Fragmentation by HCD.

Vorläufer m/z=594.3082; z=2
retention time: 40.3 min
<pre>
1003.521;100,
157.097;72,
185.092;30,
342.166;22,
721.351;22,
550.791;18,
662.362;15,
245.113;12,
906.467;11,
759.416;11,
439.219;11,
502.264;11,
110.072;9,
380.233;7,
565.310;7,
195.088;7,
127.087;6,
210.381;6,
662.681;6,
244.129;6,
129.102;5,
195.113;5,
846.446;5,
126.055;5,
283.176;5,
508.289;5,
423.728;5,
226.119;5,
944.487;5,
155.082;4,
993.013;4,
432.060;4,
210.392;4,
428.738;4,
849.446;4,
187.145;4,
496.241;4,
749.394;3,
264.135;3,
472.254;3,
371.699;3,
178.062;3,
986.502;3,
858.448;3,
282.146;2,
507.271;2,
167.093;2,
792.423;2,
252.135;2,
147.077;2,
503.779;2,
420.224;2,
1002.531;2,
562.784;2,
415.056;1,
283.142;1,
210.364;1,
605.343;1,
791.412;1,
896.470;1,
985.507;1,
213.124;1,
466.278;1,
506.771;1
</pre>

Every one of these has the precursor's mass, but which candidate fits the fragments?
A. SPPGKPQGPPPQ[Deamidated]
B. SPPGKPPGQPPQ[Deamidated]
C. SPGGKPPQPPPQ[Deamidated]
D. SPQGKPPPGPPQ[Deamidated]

SPPGKPQGPPPQ[Deamidated], candidate A. Totals of matched b and y ions: 16 for A, 13 for B, 11 for C and 10 for D.

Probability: 0.99
Matched peaks: 127.087 int. PG-CO; 155.082 int. PG; 157.097 a2+; 185.092 b2+; 195.113 int. PP; 226.119 int. PQ; 245.113 y2+; 252.135 int. PPG; 264.135 b3-H2O+; 282.146 b3+; 283.142 int. PQG; 283.176 int. PGK; 342.166 y3+; 423.728 b9++; 439.219 y4+; 472.254 b10++; 496.241 y5+; 502.264 y10++; 508.289 int. PGKPQ; 550.791 y11++; 565.310 int. PGKPQG; 605.343 int. PPGKPQ; 721.351 y7+; 749.394 b8+; 846.446 b9+; 849.446 y8+; 906.467 y9+; 986.502 y10-NH3+; 1003.521 y10+